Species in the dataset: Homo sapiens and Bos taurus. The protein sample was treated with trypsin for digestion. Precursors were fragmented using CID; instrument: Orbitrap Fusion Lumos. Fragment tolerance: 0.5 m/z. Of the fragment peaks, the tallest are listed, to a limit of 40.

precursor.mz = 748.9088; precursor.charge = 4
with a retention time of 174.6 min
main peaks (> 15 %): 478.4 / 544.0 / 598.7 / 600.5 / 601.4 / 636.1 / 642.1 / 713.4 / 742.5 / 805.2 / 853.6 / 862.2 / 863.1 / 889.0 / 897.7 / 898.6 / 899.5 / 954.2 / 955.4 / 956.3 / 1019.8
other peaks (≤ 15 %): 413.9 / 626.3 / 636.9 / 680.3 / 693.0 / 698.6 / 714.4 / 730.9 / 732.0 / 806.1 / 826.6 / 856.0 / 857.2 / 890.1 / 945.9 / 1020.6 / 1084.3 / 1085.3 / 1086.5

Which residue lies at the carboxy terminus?
Arginine, symbol R.

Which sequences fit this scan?
#1 (tmt)-GVDVIIEMLANVNLSNDLNLLSHGGR: 0.99

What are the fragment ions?
y17++ = 897.7 | b4 = 600.5 | y16++ = 862.2 | b8++ = 544.0 | y18++ = 954.2 | y15++ = 805.2 | b5 = 713.4 | y12++ = 642.1 | y11++ or y17+++ = 598.7 | y8 = 853.6 | y19++ = 1019.8 | b4 13C = 601.4 | b14++ = 856.0 | y20++ = 1084.3 | b5 13C = 714.4 | b6 = 826.6 | y13++ = 698.6 | y19+++ = 680.3 | y6 = 626.3

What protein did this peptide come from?
Zeta-crystallin (CRYZ, O97764, Bos taurus), residues 217 to 242.

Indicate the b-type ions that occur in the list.
b4, b5, b6, b8 and b14.